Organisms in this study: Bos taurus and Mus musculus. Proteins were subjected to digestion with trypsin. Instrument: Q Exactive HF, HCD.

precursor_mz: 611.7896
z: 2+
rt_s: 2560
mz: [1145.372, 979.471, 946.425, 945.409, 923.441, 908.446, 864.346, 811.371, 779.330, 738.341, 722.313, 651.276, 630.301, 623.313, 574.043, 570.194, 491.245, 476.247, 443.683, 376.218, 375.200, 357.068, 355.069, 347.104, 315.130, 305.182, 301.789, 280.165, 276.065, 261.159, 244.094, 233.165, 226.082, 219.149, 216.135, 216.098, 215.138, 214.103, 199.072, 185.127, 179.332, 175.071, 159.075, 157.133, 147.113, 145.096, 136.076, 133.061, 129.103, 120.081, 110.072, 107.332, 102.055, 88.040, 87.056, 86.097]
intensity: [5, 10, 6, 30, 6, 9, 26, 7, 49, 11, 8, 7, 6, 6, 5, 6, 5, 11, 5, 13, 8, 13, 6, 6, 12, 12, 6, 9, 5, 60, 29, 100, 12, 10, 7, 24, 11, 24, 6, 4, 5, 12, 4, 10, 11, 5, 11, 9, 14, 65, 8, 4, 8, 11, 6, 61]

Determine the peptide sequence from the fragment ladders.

A precursor at m/z 611.7896 with charge 2+ means a neutral mass of 1221.565 Da.

The y series goes from the C-terminus, and its starting value is water plus a proton (19.018):
y1 147.113: +128.095 = K
y2 261.159: +114.046 = N
y3 375.200: +114.041 = N
y4 476.247: +101.047 = T
y5 623.313: +147.066 = F
y6 738.341: +115.028 = D
y8 908.446: +170.105 = a gap, perhaps A + V, or G + L/I
y9 979.471: +71.025 = A
Subtract the last y ion from the whole peptide (MH+): 243.10 = a gap, perhaps D + Q, or E + N, or G + W

b series, N-terminal residue first, counted from a proton (1.007):
b2 244.094: +243.087 = a gap, perhaps D + Q, or E + N, or G + W
b3 315.130: +71.036 = A

So far the sequence reads [243.087 Da]A[170.105 Da]DFTNNK, with masses in place of the unread parts.

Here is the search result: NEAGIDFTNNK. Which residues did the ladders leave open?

NE weighs 243.086, for the gap of 243.087.
GI weighs 170.106, for the gap of 170.105.
Its calculated mass is 1221.563 Da, and the precursor gives 1221.565.

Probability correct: 99%
Peak labels:
120.081 → F immonium
86.097 → L/I immonium
261.159 → y(2)
945.409 → b(9)-17
244.094 → b(2)
216.098 → a(2)
129.103 → y(1)-18
315.130 → b(3)
226.082 → b(2)-18
147.113 → y(1)
738.341 → y(6)
476.247 → y(4)
88.040 → D immonium
979.471 → y(9)
908.446 → y(8)
375.200 → y(3)
102.055 → E immonium
87.056 → a(1)
623.313 → y(5)